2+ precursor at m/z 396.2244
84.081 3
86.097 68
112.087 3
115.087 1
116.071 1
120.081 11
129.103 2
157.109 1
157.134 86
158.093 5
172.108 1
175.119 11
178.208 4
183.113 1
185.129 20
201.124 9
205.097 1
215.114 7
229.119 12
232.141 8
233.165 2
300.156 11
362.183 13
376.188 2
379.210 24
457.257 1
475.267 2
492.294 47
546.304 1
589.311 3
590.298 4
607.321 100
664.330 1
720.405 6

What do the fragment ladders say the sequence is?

A precursor at m/z 396.2244 with charge 2+ means a neutral mass of 790.434 Da.

y series | from C-terminus | start H2O + H+ (19.018):
y1 175.119: +156.101 = R
y3 379.210: +204.091 = a gap (could be F + G, in either order)
y4 492.294: +113.084 = L/I
y5 607.321: +115.027 = possibly D
y6 720.405: +113.084 = L/I
Step from the final y ion to the whole peptide (MH+): 71.04 = A

b ions read from the N-terminal end; the starting point is a proton (1.007):
b2 185.129: +184.122 = a gap (could be A + L/I, in either order)
b3 300.156: +115.027 = possibly D

So far the sequence reads AL[115.027]L[204.091]R, with masses in place of the unread parts. L is written for L/I.

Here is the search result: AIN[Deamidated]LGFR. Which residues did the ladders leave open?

115.027: N[Deamidated], 115.027 by calculation
204.091: GF, 204.090 by calculation
Total: 790.434 Da calculated, 790.434 Da from the precursor.

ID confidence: 98%
Explained peaks: 86.097 [imm L/I], 112.087 [imm R-NH3], 120.081 [imm F], 157.109 [y1-H2O], 157.134 [a2], 158.093 [y1-NH3], 175.119 [y1], 185.129 [b2], 201.124 [int IN[Deamidated]-CO], 205.097 [int GF], 229.119 [int IN[Deamidated]], 300.156 [b3], 362.183 [y3-NH3], 379.210 [y3], 475.267 [y4-NH3], 492.294 [y4], 590.298 [y5-NH3], 607.321 [y5], 720.405 [y6]